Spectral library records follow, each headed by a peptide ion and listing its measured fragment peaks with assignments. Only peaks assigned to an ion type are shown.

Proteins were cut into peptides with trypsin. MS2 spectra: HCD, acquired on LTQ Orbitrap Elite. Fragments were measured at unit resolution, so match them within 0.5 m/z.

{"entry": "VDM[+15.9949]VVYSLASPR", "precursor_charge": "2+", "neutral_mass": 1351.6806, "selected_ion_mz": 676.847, "ions": [[215.2,7,"b2"],[272.2,12,"y2"],[359.2,18,"y3"],[362.1,64,"b3"],[363.1,10,"b3 iso1"],[430.2,11,"y4"],[433.2,18,"a4"],[461.2,29,"b4"],[462.1,12,"b4 iso1"],[496.3,8,"y9^2"],[543.3,19,"y5"],[560.2,9,"b5"],[612.3,8,"y6-18"],[630.4,30,"y6"],[631.4,8,"y6 iso1"],[793.5,100,"y7"],[794.5,32,"y7 iso1"],[892.6,66,"y8"],[893.5,23,"y8 iso1"],[991.5,34,"y9"],[992.5,13,"y9 iso1"]]}
How sure: almost certain, 99%

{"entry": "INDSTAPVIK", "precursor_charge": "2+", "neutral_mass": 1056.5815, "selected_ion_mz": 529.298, "ions": [[129.1,7,"y1-18"],[147.1,15,"y1"],[200.1,12,"a2"],[211.1,22,"b2-17"],[228.2,39,"b2"],[260.2,10,"y2"],[326.1,6,"b3-17"],[343.2,13,"b3"],[412.2,7,"b4-18"],[413.1,7,"b4-17"],[456.3,42,"y4"],[457.3,9,"y4 iso1"],[520.5,13,"prec-18^2"],[628.4,36,"y6"],[629.4,13,"y6 iso1"],[715.5,33,"y7"],[716.5,12,"y7 iso1"],[812.5,6,"y8-18"],[830.5,100,"y8"],[831.5,43,"y8 iso1"],[927.5,15,"y9-17"],[928.6,5,"y9-17 iso1"],[944.5,62,"y9"],[945.5,24,"y9 iso1"]]}
How sure: almost certain, 99%

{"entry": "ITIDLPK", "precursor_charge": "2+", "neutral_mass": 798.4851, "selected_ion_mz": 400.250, "ions": [[129.2,8,"y1-18"],[147.2,9,"y1"],[187.3,46,"a2"],[197.2,6,"b2-18"],[215.2,22,"b2"],[226.2,15,"y2-18"],[244.2,100,"y2"],[340.2,2,"y3-17"],[357.3,22,"y3"],[358.3,4,"y3 iso1"],[415.3,4,"a4"],[425.3,2,"b4-18"],[443.3,4,"b4"],[472.3,19,"y4"],[473.3,3,"y4 iso1"],[585.4,39,"y5"],[586.3,10,"y5 iso1"],[668.4,3,"y6-18"],[686.4,58,"y6"],[687.4,19,"y6 iso1"]]}
How sure: almost certain, 99%